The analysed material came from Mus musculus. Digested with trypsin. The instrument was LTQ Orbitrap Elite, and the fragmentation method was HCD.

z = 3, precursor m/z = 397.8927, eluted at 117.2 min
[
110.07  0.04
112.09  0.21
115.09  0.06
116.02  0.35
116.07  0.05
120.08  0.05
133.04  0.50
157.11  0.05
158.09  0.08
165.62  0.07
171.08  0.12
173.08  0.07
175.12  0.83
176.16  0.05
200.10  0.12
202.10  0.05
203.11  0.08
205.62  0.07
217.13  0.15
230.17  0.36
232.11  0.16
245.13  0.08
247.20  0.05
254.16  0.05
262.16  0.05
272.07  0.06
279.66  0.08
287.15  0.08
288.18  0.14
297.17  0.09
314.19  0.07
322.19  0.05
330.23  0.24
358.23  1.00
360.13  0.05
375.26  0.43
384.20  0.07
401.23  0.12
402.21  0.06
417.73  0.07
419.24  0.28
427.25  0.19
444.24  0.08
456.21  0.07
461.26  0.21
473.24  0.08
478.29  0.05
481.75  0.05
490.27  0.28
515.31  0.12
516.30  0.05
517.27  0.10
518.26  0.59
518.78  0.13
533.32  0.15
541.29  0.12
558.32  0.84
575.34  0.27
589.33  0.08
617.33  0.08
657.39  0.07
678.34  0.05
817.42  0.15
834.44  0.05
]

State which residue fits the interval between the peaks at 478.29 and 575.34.
The gap equals 97.05 and corresponds to proline (P), which has a residue mass of 97.05.

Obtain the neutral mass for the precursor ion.
By the relation M = (m/z − 1.00728) × 3, M is 1190.656 Da.

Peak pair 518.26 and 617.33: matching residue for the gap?
The step is 99.07; valine (V) has residue mass 99.07 and matches it.

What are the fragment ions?
175.12 is y1 +R | 478.29 is y3 +FR | 575.34 is y4 +P | 288.18 is y4^2+ | 834.44 is y6 +C[Carbamidomethyl]V | 417.73 is y6^2+ | 358.23 is b1 +[TMT6plex]-Q | 518.26 is b2 +C[Carbamidomethyl] | 617.33 is b3 +V | 157.11 is y1-18 | 158.09 is y1-17 | 314.19 is y2-17 | 461.26 is y3-17 | 558.32 is y4-17 | 279.66 is y4-17^2+ | 657.39 is y5-17 | 817.42 is y6-17 | 330.23 is a1 | 490.27 is a2 | 589.33 is a3 | 217.13 is int PF-28 | 245.13 is int PF | 401.23 is int PFR | 112.09 is imm. R-17 | 120.08 is imm. F | 133.04 is imm. C(cam) | 230.17 is tag ion

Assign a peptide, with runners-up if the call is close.
[TMT6plex]-QC[Carbamidomethyl]VPFRR - 0.98

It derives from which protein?
Large ribosomal subunit protein uL22 (Rpl17, Q9CPR4), residues 56 to 62; the same sequence is also encoded elsewhere (other genes: 1).

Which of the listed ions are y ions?
y1, y3, y4 and y6.